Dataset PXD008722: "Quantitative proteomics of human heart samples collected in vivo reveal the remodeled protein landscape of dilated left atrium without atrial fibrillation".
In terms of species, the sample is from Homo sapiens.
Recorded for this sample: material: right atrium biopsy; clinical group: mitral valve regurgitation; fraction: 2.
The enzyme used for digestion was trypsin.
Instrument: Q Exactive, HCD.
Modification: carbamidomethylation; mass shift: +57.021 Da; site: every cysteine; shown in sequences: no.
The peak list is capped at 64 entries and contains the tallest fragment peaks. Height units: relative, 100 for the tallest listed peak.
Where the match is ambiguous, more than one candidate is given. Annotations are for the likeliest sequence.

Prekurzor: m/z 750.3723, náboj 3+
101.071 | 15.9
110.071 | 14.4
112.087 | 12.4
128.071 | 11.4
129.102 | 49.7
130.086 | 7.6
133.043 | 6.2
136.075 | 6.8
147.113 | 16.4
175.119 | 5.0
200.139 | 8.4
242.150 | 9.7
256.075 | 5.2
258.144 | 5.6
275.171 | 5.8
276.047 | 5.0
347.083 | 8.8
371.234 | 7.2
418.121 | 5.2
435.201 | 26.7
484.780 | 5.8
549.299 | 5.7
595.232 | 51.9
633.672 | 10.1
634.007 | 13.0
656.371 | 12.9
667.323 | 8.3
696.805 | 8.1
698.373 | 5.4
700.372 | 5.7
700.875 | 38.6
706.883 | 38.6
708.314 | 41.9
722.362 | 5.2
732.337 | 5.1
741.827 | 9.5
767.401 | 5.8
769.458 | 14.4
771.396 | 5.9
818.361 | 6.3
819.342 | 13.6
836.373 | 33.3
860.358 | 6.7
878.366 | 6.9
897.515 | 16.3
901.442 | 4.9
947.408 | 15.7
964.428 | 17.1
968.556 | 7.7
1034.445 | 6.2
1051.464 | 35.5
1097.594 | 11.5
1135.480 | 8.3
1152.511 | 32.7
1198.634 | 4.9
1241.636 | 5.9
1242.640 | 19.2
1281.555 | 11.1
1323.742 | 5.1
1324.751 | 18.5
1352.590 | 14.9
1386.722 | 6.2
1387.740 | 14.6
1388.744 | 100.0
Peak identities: [(147.113, "y1 +K"), (275.171, "y2 +Q"), (435.201, "y3 +C"), (595.232, "y4 +C"), (708.314, "y5 +L"), (836.373, "y6 +Q"), (964.428, "y7 +Q"), (1051.464, "y8 +S"), (1152.511, "y9 +T"), (1281.555, "y10 +E"), (1352.590, "y11 +A"), (200.139, "b2 +AK"), (656.371, "b6"), (769.458, "b7 +L"), (897.515, "b8 +Q"), (968.556, "b9 +A"), (484.780, "b9²⁺"), (1097.594, "b10 +E"), (549.299, "b10²⁺"), (1198.634, "b11 +T"), (771.396, "b14²⁺ +SQQ"), (129.102, "y1-H2O"), (130.086, "y1-NH3"), (258.144, "y2-NH3"), (819.342, "y6-NH3"), (947.408, "y7-NH3"), (1034.445, "y8-NH3"), (1135.480, "y9-NH3"), (242.150, "int LQ"), (101.071, "Q immonium"), (133.043, "C(cam) immonium")]
Shortlist: {"AKNKDVLQAETSQQLCCQK": 0.99}
Formula: C91H157N29O33S2 | Error: +0.5 ppm | Matched intensity: 55% | Bonds covered: 14 of 18 | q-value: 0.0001